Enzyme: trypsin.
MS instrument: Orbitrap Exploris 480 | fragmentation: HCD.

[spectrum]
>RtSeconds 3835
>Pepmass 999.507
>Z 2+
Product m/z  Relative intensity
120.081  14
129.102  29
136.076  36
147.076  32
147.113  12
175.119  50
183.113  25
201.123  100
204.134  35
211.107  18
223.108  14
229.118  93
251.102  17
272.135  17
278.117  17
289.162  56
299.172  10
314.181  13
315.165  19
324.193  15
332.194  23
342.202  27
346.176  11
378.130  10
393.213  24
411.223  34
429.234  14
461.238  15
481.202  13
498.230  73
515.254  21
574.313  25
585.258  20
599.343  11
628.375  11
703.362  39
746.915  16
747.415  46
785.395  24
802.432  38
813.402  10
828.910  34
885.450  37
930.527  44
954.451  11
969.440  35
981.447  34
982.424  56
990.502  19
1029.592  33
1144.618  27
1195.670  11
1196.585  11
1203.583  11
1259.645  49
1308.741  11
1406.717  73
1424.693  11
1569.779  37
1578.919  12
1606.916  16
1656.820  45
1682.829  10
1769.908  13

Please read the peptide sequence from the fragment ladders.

At charge 2+, a precursor m/z of 999.507 gives a neutral mass of 1996.999 Da.

Starting from water plus a proton (19.018), the y series reads from the C-terminus:
y1 147.113: +128.095 = K
y2 204.134: +57.021 = G
y3 332.194: +128.060 = Q
y4 461.238: +129.044 = E
y5 574.313: +113.075 = L/I
y6 703.362: +129.049 = E
y7 802.432: +99.070 = V
y8 930.527: +128.095 = K
y9 1029.592: +99.065 = V
y10 1144.618: +115.026 = D
y11 1259.645: +115.027 = D
y12 1406.717: +147.072 = F
y13 1569.779: +163.062 = Y
y14 1656.820: +87.041 = S
y15 1769.908: +113.088 = L/I
Mass difference, last y ion to MH+: 228.10 = possibly D + L/I, or E + V, or M + P, or N + N (order not shown)

The b ions, taken from the N-terminus, build up from a proton (1.007):
b2 229.118: +228.111 = possibly D + L/I, or E + V, or M + P (order not shown)
b3 342.202: +113.084 = L/I
b4 429.234: +87.032 = S
b? 1196.585: +767.351 = an open gap
b? 1424.693: +228.108 = possibly D + L/I, or E + V, or M + P (order not shown)

Putting the steps together: <228.111>LSYFDDVKVELEQGK. This is not a full sequence. L stands for leucine or isoleucine, which have the same mass.

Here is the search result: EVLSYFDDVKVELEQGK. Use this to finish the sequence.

EV weighs 228.111, for the gap of 228.111.
Peptide mass: 1996.999 Da (calculated).

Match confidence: high, 99%
Explained peaks: imm. F at 120.081 | y1-H2O at 129.102 | imm. Y at 136.076 | y1 at 147.113 | a2 at 201.123 | y2 at 204.134 | b2-H2O at 211.107 | internal-SY-CO at 223.108 | b2 at 229.118 | internal-SY at 251.102 | y3-H2O at 314.181 | y3-NH3 at 315.165 | b3-H2O at 324.193 | y3 at 332.194 | b3 at 342.202 | internal-FDD at 378.130 | b4-H2O at 411.223 | b4 at 429.234 | y4 at 461.238 | y5 at 574.313 | y6 at 703.362 | y13^2 at 785.395 | y7 at 802.432 | y14^2 at 828.910 | y15^2 at 885.450 | y8 at 930.527 | parent-H2O^2 at 990.502 | y9 at 1029.592 | y10 at 1144.618 | b10 at 1196.585 | y11 at 1259.645 | y12 at 1406.717 | b12 at 1424.693 | y13 at 1569.779 | y14 at 1656.820 | y15 at 1769.908